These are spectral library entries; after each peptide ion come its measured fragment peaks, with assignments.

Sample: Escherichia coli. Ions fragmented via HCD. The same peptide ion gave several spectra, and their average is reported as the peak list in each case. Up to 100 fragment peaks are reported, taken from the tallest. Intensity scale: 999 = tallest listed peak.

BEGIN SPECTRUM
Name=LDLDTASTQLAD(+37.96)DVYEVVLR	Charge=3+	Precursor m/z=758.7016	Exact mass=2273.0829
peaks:
> (229.156 m/z, 999)
> (699.294 m/z, 529)
> (778.452 m/z, 463) y6
> (992.549 m/z, 357) y8
> (877.521 m/z, 333) y7
> (175.120 m/z, 260) y1
> (615.387 m/z, 255) y5
> (641.782 m/z, 248)
> (682.666 m/z, 248) y18^3
> (201.125 m/z, 219) a2
> (486.344 m/z, 204) y4
> (344.185 m/z, 197)
> (1072.548 m/z, 193)
> (583.329 m/z, 182)
> (752.703 m/z, 170) parent-18^3
> (909.440 m/z, 158) y16^2
> (1081.011 m/z, 137) y19^2
> (966.957 m/z, 133) y17^2
> (1270.703 m/z, 132)
> (1023.496 m/z, 128) y18^2
> (585.238 m/z, 124)
> (885.530 m/z, 123)
> (878.543 m/z, 118)
> (944.932 m/z, 111)
> (227.104 m/z, 106)
> (683.326 m/z, 105)
> (975.557 m/z, 102)
> (894.885 m/z, 102)
> (183.114 m/z, 97)
> (926.508 m/z, 95)
> (1071.566 m/z, 92)
> (721.011 m/z, 91) y19^3
> (858.916 m/z, 90) y15^2
> (749.336 m/z, 90)
> (887.419 m/z, 89)
> (1171.632 m/z, 87)
> (1107.574 m/z, 86)
> (748.832 m/z, 85)
> (690.289 m/z, 84)
> (387.276 m/z, 83) y3
> (606.630 m/z, 83)
> (781.469 m/z, 82)
> (584.344 m/z, 81)
> (1001.484 m/z, 80)
> (895.375 m/z, 80)
> (534.751 m/z, 77)
> (772.442 m/z, 76)
> (717.436 m/z, 73)
> (973.492 m/z, 72)
> (972.490 m/z, 71)
> (734.832 m/z, 70)
> (823.393 m/z, 67) y14^2
> (1058.996 m/z, 66)
> (1204.575 m/z, 66)
> (1050.495 m/z, 65)
> (393.253 m/z, 63)
> (215.141 m/z, 62)
> (642.766 m/z, 61)
> (183.151 m/z, 60)
> (935.934 m/z, 60)
> (244.131 m/z, 59)
> (1269.699 m/z, 58)
> (809.429 m/z, 57)
> (830.357 m/z, 56)
> (1077.493 m/z, 56)
> (663.300 m/z, 55)
> (1178.614 m/z, 54)
> (992.953 m/z, 53)
> (1014.486 m/z, 53) y18-18^2
> (957.950 m/z, 50) y17-18^2
> (1287.635 m/z, 50)
> (288.206 m/z, 49) y2
> (900.438 m/z, 49) y16-18^2
> (974.510 m/z, 48)
> (197.130 m/z, 47)
> (1071.998 m/z, 47) y19-18^2
> (682.400 m/z, 47)
> (900.928 m/z, 47) y16-17^2
> (527.726 m/z, 46)
> (588.308 m/z, 45)
> (455.271 m/z, 45)
> (644.971 m/z, 43) y17^3
> (944.428 m/z, 43)
> (744.031 m/z, 43)
> (263.142 m/z, 42)
> (964.411 m/z, 42)
> (605.790 m/z, 42)
> (632.779 m/z, 42)
> (676.664 m/z, 41)
> (230.119 m/z, 41)
> (211.145 m/z, 40)
> (199.109 m/z, 40)
END SPECTRUM
Reliability: secure, 99%

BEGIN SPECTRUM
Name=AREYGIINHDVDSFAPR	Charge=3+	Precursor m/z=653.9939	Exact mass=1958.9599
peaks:
> (427.255 m/z, 999)
> (906.433 m/z, 137) y8
> (917.485 m/z, 136) b8
> (692.337 m/z, 123) y6
> (577.305 m/z, 114) y5
> (791.406 m/z, 110) y7
> (690.357 m/z, 100) b6
> (585.289 m/z, 93) b10^2
> (648.320 m/z, 78) parent-17^3
> (803.441 m/z, 64) b7
> (308.197 m/z, 57)
> (330.203 m/z, 51)
> (611.401 m/z, 51)
> (576.776 m/z, 48) b10-17^2
> (200.139 m/z, 47) IN-28 internal
> (522.249 m/z, 45) y9^2
> (228.133 m/z, 41) IN internal
> (820.469 m/z, 38)
> (244.130 m/z, 38)
> (255.145 m/z, 37) y2-17
> (662.364 m/z, 36) a6
> (325.188 m/z, 35)
> (775.448 m/z, 33) a7
> (541.315 m/z, 33)
> (175.119 m/z, 32) y1
> (245.110 m/z, 31)
> (1043.491 m/z, 30) y9
> (314.171 m/z, 27)
> (253.092 m/z, 24) HD internal
> (1157.536 m/z, 23) y10
> (272.172 m/z, 21) y2
> (409.245 m/z, 21)
> (211.143 m/z, 20)
> (645.856 m/z, 20)
> (505.265 m/z, 19)
> (527.777 m/z, 18) b9^2
> (490.278 m/z, 18) y4
> (553.237 m/z, 18)
> (562.242 m/z, 17)
> (642.648 m/z, 16)
> (889.494 m/z, 16) a8
> (169.134 m/z, 16)
> (211.118 m/z, 15) b2-17
> (197.129 m/z, 15)
> (549.295 m/z, 14)
> (230.114 m/z, 14)
> (343.210 m/z, 14) y3
> (683.825 m/z, 14) b12-17^2
> (367.136 m/z, 14) NHD internal
> (593.389 m/z, 13)
> (513.782 m/z, 13)
> (342.203 m/z, 13)
> (540.789 m/z, 13)
> (243.134 m/z, 13)
> (252.109 m/z, 13) NH internal
> (637.387 m/z, 13)
> (505.773 m/z, 12)
> (1081.625 m/z, 12)
> (235.083 m/z, 12)
> (579.268 m/z, 12) y10^2
> (647.991 m/z, 12) parent-18^3
> (217.117 m/z, 12)
> (326.244 m/z, 12)
> (195.113 m/z, 11)
> (251.150 m/z, 11)
> (183.150 m/z, 11)
> (519.266 m/z, 11) b9-17^2
> (635.328 m/z, 11) b11^2+i
> (634.824 m/z, 11) b11^2
> (642.315 m/z, 10)
> (213.160 m/z, 10)
> (311.215 m/z, 10)
END SPECTRUM
Reliability: secure, 99%